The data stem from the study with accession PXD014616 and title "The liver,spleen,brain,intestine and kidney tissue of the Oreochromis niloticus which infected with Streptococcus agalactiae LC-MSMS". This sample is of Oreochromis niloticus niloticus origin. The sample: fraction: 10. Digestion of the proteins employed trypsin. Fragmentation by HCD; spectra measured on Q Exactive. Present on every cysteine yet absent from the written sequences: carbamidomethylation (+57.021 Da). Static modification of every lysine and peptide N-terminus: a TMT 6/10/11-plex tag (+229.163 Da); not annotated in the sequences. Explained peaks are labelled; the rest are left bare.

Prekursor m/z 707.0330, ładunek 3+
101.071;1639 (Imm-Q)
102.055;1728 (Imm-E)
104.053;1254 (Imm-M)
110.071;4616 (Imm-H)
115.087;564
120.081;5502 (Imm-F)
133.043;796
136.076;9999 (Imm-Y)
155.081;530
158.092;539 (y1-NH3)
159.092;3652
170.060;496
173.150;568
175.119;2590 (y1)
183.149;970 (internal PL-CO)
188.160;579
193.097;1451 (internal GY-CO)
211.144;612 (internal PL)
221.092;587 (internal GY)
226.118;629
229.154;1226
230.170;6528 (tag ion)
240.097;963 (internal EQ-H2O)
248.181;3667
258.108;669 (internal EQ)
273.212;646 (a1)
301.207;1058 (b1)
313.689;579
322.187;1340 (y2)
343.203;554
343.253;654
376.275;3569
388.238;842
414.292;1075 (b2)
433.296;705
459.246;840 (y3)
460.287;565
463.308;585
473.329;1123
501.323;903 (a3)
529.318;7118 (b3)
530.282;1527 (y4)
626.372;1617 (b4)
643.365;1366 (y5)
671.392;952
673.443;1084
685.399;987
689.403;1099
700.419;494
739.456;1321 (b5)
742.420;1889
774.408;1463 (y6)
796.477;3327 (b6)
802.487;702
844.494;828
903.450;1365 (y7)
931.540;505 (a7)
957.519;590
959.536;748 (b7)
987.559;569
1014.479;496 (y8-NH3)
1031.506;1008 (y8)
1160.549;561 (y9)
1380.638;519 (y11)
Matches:
#1 ALDPLGYEQEMLAHFR (prob. 99%)
Modifications: only the fixed ones
Calculated monoisotopic mass: 2118.0771 Da
Error: +0.0 ppm
Explained intensity: 69%
Backbone bonds with an ion: 15 of 15
Taxon: Oreochromis niloticus
Neutral mass: 2118.077 Da
Stretches of unproven order: none